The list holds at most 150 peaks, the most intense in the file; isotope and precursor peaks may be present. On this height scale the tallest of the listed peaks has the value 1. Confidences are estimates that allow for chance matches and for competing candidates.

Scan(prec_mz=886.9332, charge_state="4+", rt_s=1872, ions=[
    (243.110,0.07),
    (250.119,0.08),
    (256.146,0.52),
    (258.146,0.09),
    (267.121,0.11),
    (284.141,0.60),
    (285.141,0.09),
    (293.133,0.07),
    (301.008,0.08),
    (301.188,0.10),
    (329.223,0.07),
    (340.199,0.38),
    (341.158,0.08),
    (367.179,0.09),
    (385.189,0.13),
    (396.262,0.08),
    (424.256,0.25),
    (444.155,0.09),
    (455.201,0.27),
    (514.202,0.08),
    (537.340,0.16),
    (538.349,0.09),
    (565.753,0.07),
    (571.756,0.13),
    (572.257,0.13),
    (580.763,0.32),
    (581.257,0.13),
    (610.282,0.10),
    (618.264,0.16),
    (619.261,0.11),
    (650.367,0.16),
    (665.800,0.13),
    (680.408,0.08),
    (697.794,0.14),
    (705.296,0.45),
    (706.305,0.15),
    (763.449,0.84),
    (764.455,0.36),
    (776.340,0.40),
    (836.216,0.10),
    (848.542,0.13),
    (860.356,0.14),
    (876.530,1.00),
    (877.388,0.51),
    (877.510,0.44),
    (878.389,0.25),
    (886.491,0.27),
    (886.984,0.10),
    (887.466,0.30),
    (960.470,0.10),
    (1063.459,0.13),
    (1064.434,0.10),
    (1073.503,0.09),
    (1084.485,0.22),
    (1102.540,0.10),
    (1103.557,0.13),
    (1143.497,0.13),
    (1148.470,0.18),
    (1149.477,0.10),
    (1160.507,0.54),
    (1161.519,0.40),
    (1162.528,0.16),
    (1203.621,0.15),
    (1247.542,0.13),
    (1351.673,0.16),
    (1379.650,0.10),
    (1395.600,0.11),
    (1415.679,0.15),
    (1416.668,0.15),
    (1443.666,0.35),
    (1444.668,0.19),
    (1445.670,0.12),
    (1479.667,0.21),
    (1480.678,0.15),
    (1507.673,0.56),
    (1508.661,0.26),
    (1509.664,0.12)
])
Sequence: GADNVRMQYDVM(+15.99)IPGGKPVGGLIPWTASYNQGH, 45%; or GADNVRM(+15.99)QYDVMIPGGKPVGGLIPWTASYNQGH, 40%
Protein: Uncharacterized protein (NITMOv2_4475, A0A0K2GIZ3)
Neutral mass: 3543.704 Da
Peak identities (best match): 1160.507 (y(10)); 877.388 (y(8)); 705.296 (y(6)); 1161.519 (y(10) isotope); 776.340 (y(7)); 340.199 (int(PGGK)); 580.763 (y(10)^2); 455.201 (y(4)); 424.256 (int(PVGGL)); 878.389 (y(8) isotope); 1162.528 (y(10) 2nd isotope); 618.264 (y(5)); 537.340 (int(PVGGLI)); 706.305 (y(6) isotope); 860.356 (y(8)-NH3); 1063.459 (y(9)); 571.756 (y(10)-H2O^2); 385.189 (int(PWT)); 1143.497 (y(10)-NH3); 572.257 (y(10)-H2O^2 isotope); 367.179 (int(PWT-H2O)); 341.158 (y(3))

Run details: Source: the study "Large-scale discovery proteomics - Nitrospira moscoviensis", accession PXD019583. Derived from Nitrospira moscoviensis. Experimental condition: strain: M-1; genome: NZ_CP011801.1; material: cells; medium: NOB mineral salts medium with nitrite; setting: membrane bioreactor, steady state; extract: membrane protein fraction (DDM solubilised). Protease for the digest: trypsin. Mass spectrometer: Q Exactive.